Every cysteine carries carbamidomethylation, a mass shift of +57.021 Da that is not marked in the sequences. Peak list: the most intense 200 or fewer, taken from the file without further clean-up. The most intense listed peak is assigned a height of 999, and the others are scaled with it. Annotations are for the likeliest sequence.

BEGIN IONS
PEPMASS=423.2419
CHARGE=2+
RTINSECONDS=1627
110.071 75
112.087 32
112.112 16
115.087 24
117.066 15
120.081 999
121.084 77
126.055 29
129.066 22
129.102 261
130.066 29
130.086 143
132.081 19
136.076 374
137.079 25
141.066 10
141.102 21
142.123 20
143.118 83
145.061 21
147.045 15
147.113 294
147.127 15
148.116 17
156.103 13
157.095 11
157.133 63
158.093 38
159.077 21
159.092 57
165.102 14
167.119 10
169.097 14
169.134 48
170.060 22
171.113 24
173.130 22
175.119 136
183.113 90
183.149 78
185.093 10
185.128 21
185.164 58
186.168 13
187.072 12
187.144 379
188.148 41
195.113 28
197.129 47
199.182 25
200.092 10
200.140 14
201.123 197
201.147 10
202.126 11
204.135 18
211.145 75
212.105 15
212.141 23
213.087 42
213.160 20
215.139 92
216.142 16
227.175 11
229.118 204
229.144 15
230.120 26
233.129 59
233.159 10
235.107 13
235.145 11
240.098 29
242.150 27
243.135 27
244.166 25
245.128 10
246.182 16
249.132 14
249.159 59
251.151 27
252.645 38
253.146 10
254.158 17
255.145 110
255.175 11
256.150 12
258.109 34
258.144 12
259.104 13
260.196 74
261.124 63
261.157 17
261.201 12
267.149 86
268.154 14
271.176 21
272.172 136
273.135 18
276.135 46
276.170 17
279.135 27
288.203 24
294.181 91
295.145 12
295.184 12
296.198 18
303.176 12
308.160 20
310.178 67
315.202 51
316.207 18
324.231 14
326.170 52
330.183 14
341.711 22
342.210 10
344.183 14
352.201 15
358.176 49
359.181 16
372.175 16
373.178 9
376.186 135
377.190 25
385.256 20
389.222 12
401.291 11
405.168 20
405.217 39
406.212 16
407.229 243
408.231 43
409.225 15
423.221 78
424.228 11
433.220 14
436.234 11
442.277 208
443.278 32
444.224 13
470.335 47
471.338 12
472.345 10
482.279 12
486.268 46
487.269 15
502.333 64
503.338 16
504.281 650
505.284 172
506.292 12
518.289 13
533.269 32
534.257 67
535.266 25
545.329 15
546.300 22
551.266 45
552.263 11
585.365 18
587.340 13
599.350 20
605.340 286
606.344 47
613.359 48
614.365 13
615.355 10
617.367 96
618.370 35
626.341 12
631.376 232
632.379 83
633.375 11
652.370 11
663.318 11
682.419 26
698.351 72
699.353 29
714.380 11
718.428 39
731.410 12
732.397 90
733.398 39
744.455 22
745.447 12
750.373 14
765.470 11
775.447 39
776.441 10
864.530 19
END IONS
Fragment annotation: 129.102: y1-H2O; 130.086: y1-NH3; 136.076: imm. Y; 137.079: imm. Y iso1; 147.113: y1; 148.116: y1 iso1; 201.123: a2; 202.126: a2 iso1; 229.118: b2; 230.120: b2 iso1; 252.645: y4 2+; 253.146: y4 2+ iso1; 310.178: y2; 326.170: internal-DLP; 358.176: internal-PPY; 359.181: internal-PPY iso1; 407.229: y3; 408.231: y3 iso1; 423.221: internal-DLPP; 424.228: internal-DLPP iso1; 486.268: y4-H2O; 487.269: y4-H2O iso1; 504.281: y4; 505.284: y4 iso1; 506.292: y4 iso2; 617.367: y5; 618.370: y5 iso1; 714.380: y6-H2O; 732.397: y6; 733.398: y6 iso1
Proposed peptide: LDLPPYK, 0.99
Mods: none | Elemental formula: C41H64N8O11 | Calculated monoisotopic mass: 844.4695 Da | Precursor mass error: -0.2 ppm | Bonds covered: 6 of 6 | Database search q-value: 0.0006 | Order not fixed by the main ion series: none

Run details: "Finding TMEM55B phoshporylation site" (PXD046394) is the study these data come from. The biological material was derived from Homo sapiens. The study asks how the lysosomal protein TMEM55B responds to oxidative stress, including its interactors, phosphorylation and ubiquitination. GFP-tagged wild-type TMEM55B was pulled down from U2OS cells treated with or without sodium arsenite, and the bound proteins were identified by mass spectrometry. GFP-Trap immunoprecipitation from U2OS lysates, SDS-PAGE, and excision of gel bands. Proteins were reduced with TCEP, alkylated with chloroacetamide and digested with chymotrypsin. Analysed by nanoLC on an Orbitrap Fusion Lumos; phosphosites scored with Mascot/ptmRS. These are HCD spectra acquired on Orbitrap Fusion Lumos.